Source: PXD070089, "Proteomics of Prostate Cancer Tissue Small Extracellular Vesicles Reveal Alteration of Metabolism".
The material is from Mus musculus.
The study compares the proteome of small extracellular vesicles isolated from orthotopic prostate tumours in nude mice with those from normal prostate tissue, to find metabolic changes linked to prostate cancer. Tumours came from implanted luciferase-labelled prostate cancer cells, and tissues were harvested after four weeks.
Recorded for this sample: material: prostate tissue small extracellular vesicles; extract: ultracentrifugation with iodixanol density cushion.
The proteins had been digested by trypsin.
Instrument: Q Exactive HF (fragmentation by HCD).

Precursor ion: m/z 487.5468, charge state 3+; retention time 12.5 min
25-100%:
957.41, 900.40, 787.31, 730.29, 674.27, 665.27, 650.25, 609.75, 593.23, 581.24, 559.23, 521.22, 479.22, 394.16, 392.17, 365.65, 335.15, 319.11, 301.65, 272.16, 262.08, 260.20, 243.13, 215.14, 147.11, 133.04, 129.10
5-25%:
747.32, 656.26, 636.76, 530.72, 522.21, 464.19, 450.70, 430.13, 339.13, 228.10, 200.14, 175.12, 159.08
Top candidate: IETC(cam)GIHE(cam)EC(cam)R [30%]; IETC(cam)GIH(cam)EEC(cam)R [25%]; IETC(cam)GIHEE(cam)C(cam)R [15%]; anything else [30%]
Positional isomers that this scan does not fully resolve.
Neutral mass: 1459.619 Da
Peak assignments (best match):
immonium C(cam) 133.04
y1 175.12
a2 215.14
b2 243.13
internal-TC(cam) 262.08
internal-TC(cam)G 319.11
y2 335.15
y5(2+) 394.16
y6(2+) 450.70
y3 464.19
y7(2+) 479.22
y8(2+) 559.23
y9(2+) 609.75
y4 650.25
y10-18(2+) 665.27
y10(2+) 674.27
y5 787.31
y6 900.40
y7 957.41